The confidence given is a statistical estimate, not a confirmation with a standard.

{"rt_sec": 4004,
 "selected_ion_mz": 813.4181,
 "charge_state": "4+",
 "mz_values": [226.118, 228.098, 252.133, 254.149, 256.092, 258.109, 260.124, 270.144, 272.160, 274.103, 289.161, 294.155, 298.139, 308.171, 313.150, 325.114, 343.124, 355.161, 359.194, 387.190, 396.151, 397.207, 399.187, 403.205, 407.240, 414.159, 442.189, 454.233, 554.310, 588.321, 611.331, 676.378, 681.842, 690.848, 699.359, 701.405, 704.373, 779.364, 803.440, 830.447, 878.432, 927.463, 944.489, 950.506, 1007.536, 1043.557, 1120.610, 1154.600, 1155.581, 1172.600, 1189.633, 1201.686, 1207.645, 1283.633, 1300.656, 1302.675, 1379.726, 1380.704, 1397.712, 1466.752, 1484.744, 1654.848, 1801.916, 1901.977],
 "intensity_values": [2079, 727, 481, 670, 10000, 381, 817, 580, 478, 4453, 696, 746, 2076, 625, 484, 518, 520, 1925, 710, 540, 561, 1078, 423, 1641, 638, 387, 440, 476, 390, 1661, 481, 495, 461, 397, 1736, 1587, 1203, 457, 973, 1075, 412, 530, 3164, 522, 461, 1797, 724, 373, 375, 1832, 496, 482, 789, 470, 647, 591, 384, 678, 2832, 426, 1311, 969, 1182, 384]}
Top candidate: DSAISATPAEVLGHVFGLSPQEVNELK[+58.0055]NNR [very low]
Precursor neutral mass: 3249.643 Da
Explained peaks:
| m/z | ion |
|---|---|
| 252.133 | internal ATP-H2O |
| 254.149 | internal SAI-H2O |
| 256.092 | b3-H2O |
| 260.124 | internal SAT |
| 270.144 | internal ATP |
| 272.160 | internal SAI |
| 274.103 | b3 |
| 289.161 | y2 |
| 294.155 | internal GHV |
| 298.139 | internal PAE |
| 308.171 | internal LGH |
| 313.150 | internal SPQ |
| 355.161 | internal PQE |
| 359.194 | a4 |
| 387.190 | b4 |
| 397.207 | internal PAEV |
| 399.187 | internal TPAE |
| 403.205 | y3 |
| 407.240 | internal VLGH |
| 690.848 | y11-H2O++ |
| 699.359 | y18+++ |
| 927.463 | y7-H2O |
| 1154.600 | y20++ |
| 1155.581 | b12 |
| 1283.633 | y10-H2O |
| 1380.704 | y11-H2O |
| 1901.977 | y16 |

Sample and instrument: Proteins were proteolysed with trypsin. Precursors were fragmented using HCD.